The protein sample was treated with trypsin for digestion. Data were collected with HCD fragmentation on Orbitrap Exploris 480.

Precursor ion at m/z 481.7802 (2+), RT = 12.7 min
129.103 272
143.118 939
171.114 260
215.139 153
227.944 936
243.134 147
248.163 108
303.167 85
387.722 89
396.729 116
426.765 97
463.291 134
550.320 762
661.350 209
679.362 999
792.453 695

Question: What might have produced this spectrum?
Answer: GIIESSKTK - confident

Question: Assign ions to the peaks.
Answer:
y6	679.362
a2	143.118
y5	550.320
y7	792.453
y1-H2O	129.103
b2	171.114
y6-H2O	661.350
internal IE-CO	215.139
internal IE	243.134
y4	463.291
y7++	396.729
y2	248.163
y7-H2O++	387.722
internal SSK	303.167

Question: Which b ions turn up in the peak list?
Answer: b2.

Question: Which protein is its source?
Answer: Alpha-methylacyl-CoA racemase (AMACR, G5BQ98, Heterocephalus glaber), residues 371 to 379.

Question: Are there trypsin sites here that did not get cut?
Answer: missed=1; after K7.